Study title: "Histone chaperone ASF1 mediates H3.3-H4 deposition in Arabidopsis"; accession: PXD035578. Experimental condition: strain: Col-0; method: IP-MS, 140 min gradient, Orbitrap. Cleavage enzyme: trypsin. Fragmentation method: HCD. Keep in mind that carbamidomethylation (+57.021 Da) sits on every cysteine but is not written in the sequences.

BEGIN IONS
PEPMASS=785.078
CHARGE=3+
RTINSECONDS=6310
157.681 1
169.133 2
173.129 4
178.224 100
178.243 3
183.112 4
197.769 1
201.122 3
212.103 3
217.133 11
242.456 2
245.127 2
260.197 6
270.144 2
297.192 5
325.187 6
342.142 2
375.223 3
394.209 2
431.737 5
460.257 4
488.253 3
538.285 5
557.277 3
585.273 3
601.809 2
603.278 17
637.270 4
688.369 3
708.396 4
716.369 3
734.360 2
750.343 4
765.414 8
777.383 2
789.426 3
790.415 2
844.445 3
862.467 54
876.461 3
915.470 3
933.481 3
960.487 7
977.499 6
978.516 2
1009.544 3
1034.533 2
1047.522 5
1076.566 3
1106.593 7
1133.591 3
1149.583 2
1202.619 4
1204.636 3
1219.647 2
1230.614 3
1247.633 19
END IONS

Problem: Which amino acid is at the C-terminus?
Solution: K = lysine.

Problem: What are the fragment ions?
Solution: 173.129: a2 | 183.112: b2-H2O | 201.122: b2 | 212.103: NP internal | 217.133: PF-CO internal | 245.127: PF internal | 260.197: y2 | 270.144: b3-H2O | 325.187: PGGL internal | 375.223: y3 | 431.737: y8^2 | 488.253: PGGLY internal | 538.285: y4 | 601.809: y11-H2O^2 | 603.278: PGGLYD internal | 708.396: y6 | 765.414: y7 | 844.445: y8-H2O | 862.467: y8 | 960.487: b9-NH3 | 977.499: b9 | 1009.544: y9 | 1047.522: b20^2 | 1076.566: b10 | 1106.593: y10 | 1133.591: b11 | 1202.619: y11-H2O | 1219.647: a12 | 1230.614: b12-NH3 | 1247.633: b12

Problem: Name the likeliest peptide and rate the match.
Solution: VTSPILHDNVGNPFPGGLYDLK
How sure: 99%

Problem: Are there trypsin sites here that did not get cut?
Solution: None present.

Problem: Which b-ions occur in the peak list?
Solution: b2, b9, b10, b11, b12 and b20.

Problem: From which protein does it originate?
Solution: DNA-directed RNA polymerase I subunit 1 (NRPA1, Q9SVY0), residues 48 to 69; the same sequence is also encoded elsewhere (other genes: 3).

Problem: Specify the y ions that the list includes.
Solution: y2, y3, y4, y6, y7, y8, y9 and y10.